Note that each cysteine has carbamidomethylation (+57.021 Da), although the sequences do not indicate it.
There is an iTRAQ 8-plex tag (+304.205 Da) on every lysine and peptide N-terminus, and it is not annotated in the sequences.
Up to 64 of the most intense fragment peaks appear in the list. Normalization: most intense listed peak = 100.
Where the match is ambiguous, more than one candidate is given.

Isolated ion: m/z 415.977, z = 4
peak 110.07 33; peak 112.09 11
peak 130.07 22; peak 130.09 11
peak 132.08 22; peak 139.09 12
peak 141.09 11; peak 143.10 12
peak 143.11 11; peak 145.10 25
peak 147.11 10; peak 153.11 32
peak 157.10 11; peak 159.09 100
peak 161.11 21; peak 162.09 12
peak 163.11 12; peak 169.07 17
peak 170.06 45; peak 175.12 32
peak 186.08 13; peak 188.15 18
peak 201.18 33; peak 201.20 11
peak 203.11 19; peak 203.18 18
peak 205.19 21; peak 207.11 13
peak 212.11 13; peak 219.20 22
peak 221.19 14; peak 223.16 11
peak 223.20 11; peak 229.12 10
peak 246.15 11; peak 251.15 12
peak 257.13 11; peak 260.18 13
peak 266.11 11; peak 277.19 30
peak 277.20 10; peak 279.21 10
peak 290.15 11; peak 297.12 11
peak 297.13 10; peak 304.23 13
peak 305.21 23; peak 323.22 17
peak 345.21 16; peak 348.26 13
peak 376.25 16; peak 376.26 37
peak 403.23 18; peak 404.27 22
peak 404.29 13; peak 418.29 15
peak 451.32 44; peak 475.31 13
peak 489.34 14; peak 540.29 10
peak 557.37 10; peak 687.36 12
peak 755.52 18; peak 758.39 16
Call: VWQGQAFHLDR (99%)
Molecular formula: C69[13C]7H113N22[15N]O19 | Share of listed intensity explained: 21% | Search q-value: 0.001 | Protein's organism: Felis catus | Stretches of unproven order: V1-Q5
Annotation: y1 = 175.12 | y2 = 290.15 | y3 = 403.23 | y4 = 540.29 | y5 = 687.36 | y6 = 758.39 | immonium H = 110.07 | immonium R-NH3 = 112.09 | immonium W = 159.09

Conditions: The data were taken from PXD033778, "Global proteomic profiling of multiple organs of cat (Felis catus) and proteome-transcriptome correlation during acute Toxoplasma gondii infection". The sample was obtained from Felis catus. Conditions of this sample: time: 7 days post-infection. The digesting enzyme was trypsin. Measurements were performed with TripleTOF 5600 as the instrument.